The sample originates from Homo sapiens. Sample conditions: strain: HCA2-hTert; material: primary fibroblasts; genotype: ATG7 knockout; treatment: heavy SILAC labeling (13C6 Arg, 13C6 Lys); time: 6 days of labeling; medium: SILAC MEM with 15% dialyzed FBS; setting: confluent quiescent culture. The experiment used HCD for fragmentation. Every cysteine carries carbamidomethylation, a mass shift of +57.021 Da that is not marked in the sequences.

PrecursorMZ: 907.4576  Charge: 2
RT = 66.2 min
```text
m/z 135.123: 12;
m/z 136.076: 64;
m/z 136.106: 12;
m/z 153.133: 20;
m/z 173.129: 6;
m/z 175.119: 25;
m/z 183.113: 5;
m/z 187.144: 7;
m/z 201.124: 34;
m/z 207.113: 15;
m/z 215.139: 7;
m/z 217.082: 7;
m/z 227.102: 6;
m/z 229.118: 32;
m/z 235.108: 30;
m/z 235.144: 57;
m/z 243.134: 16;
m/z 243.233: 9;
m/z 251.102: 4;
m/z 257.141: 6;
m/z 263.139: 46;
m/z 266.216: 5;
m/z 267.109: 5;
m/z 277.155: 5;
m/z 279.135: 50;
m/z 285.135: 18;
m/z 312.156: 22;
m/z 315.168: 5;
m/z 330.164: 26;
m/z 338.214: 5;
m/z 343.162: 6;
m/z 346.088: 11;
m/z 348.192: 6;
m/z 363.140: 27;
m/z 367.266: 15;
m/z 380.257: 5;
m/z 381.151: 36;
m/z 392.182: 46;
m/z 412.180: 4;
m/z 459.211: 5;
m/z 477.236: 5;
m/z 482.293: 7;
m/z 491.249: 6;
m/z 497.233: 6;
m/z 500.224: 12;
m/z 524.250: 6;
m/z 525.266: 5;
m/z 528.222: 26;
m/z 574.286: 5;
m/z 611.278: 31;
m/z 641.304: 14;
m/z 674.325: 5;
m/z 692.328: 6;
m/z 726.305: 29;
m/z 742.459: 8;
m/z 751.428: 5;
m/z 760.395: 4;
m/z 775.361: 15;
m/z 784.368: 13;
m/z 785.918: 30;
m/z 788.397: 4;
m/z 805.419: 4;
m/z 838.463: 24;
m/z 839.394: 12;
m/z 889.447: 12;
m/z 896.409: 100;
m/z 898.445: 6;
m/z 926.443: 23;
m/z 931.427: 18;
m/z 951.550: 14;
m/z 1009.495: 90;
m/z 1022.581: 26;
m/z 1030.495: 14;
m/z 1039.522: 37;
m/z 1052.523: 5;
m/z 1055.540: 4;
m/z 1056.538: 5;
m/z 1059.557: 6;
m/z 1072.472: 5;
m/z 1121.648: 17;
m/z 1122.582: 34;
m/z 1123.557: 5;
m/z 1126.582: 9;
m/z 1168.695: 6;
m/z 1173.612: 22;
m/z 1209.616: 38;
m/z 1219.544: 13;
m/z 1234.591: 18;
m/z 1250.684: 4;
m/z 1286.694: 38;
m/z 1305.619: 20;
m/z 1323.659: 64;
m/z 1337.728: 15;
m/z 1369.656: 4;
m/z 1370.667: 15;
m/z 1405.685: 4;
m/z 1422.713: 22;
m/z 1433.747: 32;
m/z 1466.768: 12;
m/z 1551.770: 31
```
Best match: YVEVNSILGIDSAYDR (very high, 99%)
Modifications: none
Chemical formula: C80H124N20O28
Calculated monoisotopic mass: 1812.8894 Da
Error: +6.2 ppm
Bonds covered: 12 of 15
From protein: UDP-glucose:glycoprotein glucosyltransferase 1 (UGGT1, Q9NYU2)
Location: 599-614
Order not shown by the fragments: Y1-V2, A13-D15
Marked peaks: 136.08 is immonium Y; 173.13 is internal SI-CO; 175.12 is y1; 183.11 is internal SI-H2O; 201.12 is internal SI; 207.11 is internal AY-CO; 229.12 is internal VE; 235.11 is internal AY; 235.14 is a2; 263.14 is b2; 315.17 is internal NSI; 343.16 is internal EVN; 392.18 is b3; 491.25 is b4; 524.25 is y4; 611.28 is y5; 674.33 is b6-H2O; 692.33 is b6; 726.31 is y6; 805.42 is b7; 839.39 is y7; 896.41 is y8; 898.45 is p-H2O++; 1009.50 is y9; 1122.58 is y10; 1209.62 is y11; 1323.66 is y12; 1405.69 is y13-NH3; 1422.71 is y13; 1551.77 is y14